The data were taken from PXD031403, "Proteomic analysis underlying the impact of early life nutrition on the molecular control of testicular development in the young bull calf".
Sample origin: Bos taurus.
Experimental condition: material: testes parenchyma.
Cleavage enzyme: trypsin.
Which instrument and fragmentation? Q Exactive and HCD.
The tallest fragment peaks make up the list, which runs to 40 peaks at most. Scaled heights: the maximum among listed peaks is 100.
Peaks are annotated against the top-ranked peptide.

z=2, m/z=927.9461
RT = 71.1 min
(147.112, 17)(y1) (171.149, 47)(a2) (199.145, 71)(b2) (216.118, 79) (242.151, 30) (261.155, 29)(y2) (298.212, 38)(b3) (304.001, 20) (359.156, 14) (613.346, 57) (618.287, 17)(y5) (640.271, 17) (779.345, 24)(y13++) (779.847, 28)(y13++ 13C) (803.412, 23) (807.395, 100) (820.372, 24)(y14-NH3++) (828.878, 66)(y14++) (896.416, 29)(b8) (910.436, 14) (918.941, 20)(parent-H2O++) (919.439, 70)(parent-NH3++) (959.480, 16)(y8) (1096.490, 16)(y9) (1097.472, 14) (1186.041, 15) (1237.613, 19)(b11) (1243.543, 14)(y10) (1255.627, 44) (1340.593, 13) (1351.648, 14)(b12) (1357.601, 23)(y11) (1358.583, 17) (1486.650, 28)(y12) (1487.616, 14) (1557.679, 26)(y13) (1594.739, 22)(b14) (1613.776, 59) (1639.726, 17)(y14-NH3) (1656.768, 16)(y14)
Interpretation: VVVAENFDEIVNNENK plus a sodium ion in place of a proton (+21.982 Da), site not determined [0.90]
Taxon: Bos taurus